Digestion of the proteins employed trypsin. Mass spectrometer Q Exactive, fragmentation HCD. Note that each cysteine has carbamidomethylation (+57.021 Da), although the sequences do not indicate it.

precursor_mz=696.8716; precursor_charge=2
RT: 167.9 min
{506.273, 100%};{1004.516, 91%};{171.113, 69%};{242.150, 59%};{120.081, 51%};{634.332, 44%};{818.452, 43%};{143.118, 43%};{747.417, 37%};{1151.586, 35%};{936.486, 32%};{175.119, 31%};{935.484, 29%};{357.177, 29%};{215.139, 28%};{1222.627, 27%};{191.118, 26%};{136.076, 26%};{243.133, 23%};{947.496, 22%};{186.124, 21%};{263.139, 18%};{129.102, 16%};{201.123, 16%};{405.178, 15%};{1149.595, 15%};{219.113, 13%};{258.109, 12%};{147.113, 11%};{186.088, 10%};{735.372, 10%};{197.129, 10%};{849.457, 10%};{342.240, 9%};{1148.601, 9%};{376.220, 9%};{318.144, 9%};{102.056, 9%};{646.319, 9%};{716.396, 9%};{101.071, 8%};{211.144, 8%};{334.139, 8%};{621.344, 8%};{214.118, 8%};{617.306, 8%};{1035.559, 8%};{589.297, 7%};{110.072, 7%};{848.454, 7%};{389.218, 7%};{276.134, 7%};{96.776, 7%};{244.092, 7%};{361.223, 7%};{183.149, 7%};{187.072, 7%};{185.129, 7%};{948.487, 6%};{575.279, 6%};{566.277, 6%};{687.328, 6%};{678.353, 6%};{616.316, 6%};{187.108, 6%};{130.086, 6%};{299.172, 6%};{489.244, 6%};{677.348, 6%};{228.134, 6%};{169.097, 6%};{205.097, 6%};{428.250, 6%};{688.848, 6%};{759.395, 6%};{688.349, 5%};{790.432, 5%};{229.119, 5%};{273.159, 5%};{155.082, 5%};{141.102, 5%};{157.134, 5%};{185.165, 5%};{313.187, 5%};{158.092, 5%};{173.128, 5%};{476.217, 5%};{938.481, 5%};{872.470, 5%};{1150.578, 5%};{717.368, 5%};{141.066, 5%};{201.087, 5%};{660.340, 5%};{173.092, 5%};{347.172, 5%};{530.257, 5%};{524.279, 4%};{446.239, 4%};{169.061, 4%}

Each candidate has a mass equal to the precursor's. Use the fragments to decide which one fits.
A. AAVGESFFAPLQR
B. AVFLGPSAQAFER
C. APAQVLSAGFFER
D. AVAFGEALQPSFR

Chosen: D (AVAFGEALQPSFR). Tally of matched b and y ions: 4 for A, 3 for B, 2 for C and 15 for D.

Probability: 99%
Ions assigned:
immonium Q 101.071
immonium E 102.056
immonium F 120.081
a2 143.118
internal AL-CO 157.134
y1-NH3 158.092
internal GE-H2O 169.061
b2 171.113
internal EA-CO 173.092
y1 175.119
internal AL 185.129
internal GE 187.072
internal AF-CO 191.118
internal EA 201.087
internal FG 205.097
internal AF 219.113
b3 242.150
internal GEA 258.109
internal AFG 276.134
internal ALQ 313.187
internal FGE 334.139
a4 361.223
b4 389.218
internal AFGE 405.178
b5 446.239
y4-NH3 489.244
y4 506.273
b6 575.279
y5-H2O 616.316
y5-NH3 617.306
y5 634.332
b7 646.319
parent-NH3++ 688.349
parent-NH3++ 13C 688.848
y6 747.417
y7 818.452
y8 947.496
y9 1004.516
y10 1151.586
y11 1222.627